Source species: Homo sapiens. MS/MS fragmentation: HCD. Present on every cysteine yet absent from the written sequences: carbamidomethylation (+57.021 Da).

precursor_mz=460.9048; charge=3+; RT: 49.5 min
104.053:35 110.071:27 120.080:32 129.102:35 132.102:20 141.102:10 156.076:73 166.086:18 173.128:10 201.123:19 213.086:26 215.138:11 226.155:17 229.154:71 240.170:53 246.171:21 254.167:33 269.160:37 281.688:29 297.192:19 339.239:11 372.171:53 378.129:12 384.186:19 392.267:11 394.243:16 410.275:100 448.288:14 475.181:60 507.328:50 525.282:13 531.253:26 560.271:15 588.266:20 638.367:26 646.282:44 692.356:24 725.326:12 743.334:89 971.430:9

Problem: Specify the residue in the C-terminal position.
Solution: Histidine (H).

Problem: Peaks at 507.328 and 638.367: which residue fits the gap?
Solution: Subtraction gives 131.039, which matches the residue mass of methionine (M) (131.040).

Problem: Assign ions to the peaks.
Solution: 156.076 y1 +H, 269.160 y2 +L, 384.186 y3 +D, 531.253 y4 +F, 646.282 y5 +D, 743.334 y6 +P, 372.171 y6^2, 971.430 y8 +PM, 297.192 b3 +APK, 410.275 b4 +I, 507.328 b5 +P, 254.167 b5^2, 638.367 b6 +M, 725.326 y6-H2O, 392.267 b4-H2O, 141.102 a2, 213.086 internal-PD, 226.155 internal-PK, 339.239 internal-PKI, 378.129 internal-DFD, 475.181 internal-PDFD, 588.266 internal-PDFDL, 104.053 immonium M, 110.071 immonium H, 120.080 immonium F

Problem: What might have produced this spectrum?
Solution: {"APKIPMPDFDLH": "99%"}

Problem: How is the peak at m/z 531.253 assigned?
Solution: m/z 531.253 is identified as y4, representing the last 4 residues (FDLH), charge 1+.